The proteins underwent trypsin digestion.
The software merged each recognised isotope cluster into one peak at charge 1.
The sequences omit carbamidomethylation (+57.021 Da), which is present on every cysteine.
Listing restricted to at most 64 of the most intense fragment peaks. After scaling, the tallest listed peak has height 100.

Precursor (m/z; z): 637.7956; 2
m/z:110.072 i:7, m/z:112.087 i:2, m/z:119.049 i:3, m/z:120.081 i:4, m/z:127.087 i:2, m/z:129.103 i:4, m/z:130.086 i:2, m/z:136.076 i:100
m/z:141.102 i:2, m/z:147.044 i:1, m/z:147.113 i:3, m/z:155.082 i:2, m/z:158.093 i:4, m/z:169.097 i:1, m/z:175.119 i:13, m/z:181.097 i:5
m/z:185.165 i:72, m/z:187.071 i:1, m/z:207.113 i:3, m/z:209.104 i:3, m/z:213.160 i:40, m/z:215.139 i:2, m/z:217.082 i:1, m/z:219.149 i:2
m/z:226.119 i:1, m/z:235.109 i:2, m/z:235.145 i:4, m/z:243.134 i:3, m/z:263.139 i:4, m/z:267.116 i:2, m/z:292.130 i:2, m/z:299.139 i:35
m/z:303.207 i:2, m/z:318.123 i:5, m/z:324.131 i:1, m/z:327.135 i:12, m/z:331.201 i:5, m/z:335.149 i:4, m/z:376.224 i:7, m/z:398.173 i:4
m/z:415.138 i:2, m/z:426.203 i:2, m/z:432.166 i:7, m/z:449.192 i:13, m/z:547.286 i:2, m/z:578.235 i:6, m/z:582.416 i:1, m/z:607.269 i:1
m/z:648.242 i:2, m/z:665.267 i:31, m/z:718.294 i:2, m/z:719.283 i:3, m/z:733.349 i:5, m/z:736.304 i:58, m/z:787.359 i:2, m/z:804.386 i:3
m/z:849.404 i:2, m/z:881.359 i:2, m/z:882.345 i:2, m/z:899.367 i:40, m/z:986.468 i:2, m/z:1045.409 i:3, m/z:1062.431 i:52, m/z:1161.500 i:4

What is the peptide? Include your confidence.
LVYYASENCR
Match probability: 99%

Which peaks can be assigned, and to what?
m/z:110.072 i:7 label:?, m/z:112.087 i:2 label:imm. R-NH3, m/z:119.049 i:3 label:?, m/z:120.081 i:4 label:?, m/z:127.087 i:2 label:?, m/z:129.103 i:4 label:?, m/z:130.086 i:2 label:?, m/z:136.076 i:100 label:imm. Y
m/z:141.102 i:2 label:?, m/z:147.044 i:1 label:?, m/z:147.113 i:3 label:?, m/z:155.082 i:2 label:?, m/z:158.093 i:4 label:y1-NH3, m/z:169.097 i:1 label:?, m/z:175.119 i:13 label:y1, m/z:181.097 i:5 label:?
m/z:185.165 i:72 label:a2, m/z:187.071 i:1 label:?, m/z:207.113 i:3 label:internal YA-CO, m/z:209.104 i:3 label:?, m/z:213.160 i:40 label:b2, m/z:215.139 i:2 label:?, m/z:217.082 i:1 label:internal SE, m/z:219.149 i:2 label:?
m/z:226.119 i:1 label:?, m/z:235.109 i:2 label:internal YA, m/z:235.145 i:4 label:internal VY-CO, m/z:243.134 i:3 label:?, m/z:263.139 i:4 label:internal VY, m/z:267.116 i:2 label:?, m/z:292.130 i:2 label:?, m/z:299.139 i:35 label:internal YY-CO
m/z:303.207 i:2 label:?, m/z:318.123 i:5 label:y2-NH3, m/z:324.131 i:1 label:y5-H2O²⁺, m/z:327.135 i:12 label:internal YY, m/z:331.201 i:5 label:?, m/z:335.149 i:4 label:y2, m/z:376.224 i:7 label:b3, m/z:398.173 i:4 label:internal YYA
m/z:415.138 i:2 label:?, m/z:426.203 i:2 label:internal VYY, m/z:432.166 i:7 label:y3-NH3, m/z:449.192 i:13 label:y3, m/z:547.286 i:2 label:?, m/z:578.235 i:6 label:y4, m/z:582.416 i:1 label:?, m/z:607.269 i:1 label:?
m/z:648.242 i:2 label:y5-NH3, m/z:665.267 i:31 label:y5, m/z:718.294 i:2 label:y6-H2O, m/z:719.283 i:3 label:y6-NH3, m/z:733.349 i:5 label:?, m/z:736.304 i:58 label:y6, m/z:787.359 i:2 label:?, m/z:804.386 i:3 label:?
m/z:849.404 i:2 label:?, m/z:881.359 i:2 label:y7-H2O, m/z:882.345 i:2 label:y7-NH3, m/z:899.367 i:40 label:y7, m/z:986.468 i:2 label:?, m/z:1045.409 i:3 label:y8-NH3, m/z:1062.431 i:52 label:y8, m/z:1161.500 i:4 label:y9

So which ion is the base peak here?
The peak at m/z 136.076 is imm. Y: the immonium ion of tyrosine.

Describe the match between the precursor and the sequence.
+0.4 ppm, based on a calculated m/z of 637.7953.

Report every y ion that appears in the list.
y1, y2, y3, y4, y5, y6, y7, y8 and y9.

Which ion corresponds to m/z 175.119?
At m/z 175.119: y1, corresponding to the last residue (R), charge 1+.